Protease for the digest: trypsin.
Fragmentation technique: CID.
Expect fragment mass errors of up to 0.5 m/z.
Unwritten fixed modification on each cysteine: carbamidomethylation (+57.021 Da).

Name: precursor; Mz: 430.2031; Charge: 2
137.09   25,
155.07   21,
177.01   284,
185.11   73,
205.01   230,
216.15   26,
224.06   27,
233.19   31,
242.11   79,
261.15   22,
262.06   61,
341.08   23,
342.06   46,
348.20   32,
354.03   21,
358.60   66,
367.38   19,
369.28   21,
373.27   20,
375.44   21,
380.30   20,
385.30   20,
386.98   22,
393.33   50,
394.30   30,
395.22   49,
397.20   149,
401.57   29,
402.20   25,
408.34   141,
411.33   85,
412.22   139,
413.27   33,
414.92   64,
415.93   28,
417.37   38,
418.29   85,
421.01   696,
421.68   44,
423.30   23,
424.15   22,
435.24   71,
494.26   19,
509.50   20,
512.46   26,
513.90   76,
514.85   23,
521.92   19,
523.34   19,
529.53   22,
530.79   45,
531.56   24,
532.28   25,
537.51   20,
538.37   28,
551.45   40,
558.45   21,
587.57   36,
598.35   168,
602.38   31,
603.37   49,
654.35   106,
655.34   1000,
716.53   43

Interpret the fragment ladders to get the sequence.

The precursor appears at m/z 430.2031 with charge 2+; its neutral mass is 858.392 Da.

The y ions, taken from the C-terminus, build up from water plus a proton (19.018):
y? 185.11: +166.09 = an unread stretch
y? 348.20: +163.09 = Y
y? 435.24: +87.04 = S
y? 598.35: +163.11 = Y
y? 655.34: +56.99 = G
Difference between MH+ and the last y ion: 204.06 = a gap consistent with F + G, or G + M(+15.99)

b series read N-terminus first; origin at a proton (1.007):
b2 205.01: +204.00 = a gap consistent with F + G, or G + M(+15.99)
b3 262.06: +57.05 = G

That gives [204.00 Da]GYSY[166.09 Da]; these steps do not settle the rest.

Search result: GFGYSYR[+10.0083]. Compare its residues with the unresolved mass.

- GF: calculated 204.090, observed 204.00
- R[+10.0083]: calculated 166.109, observed 166.09
The whole peptide comes to 858.390 Da, against 858.392 measured.

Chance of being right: 0.99
Explained peaks: a2 at 177.01 | y1 at 185.11 | b2 at 205.01 | b3 at 262.06 | y2 at 348.20 | a4 at 397.20 | y3-NH3 at 418.29 | parent-H2O²⁺ at 421.01 | y3 at 435.24 | b5-H2O at 494.26 | y4 at 598.35 | y5 at 655.34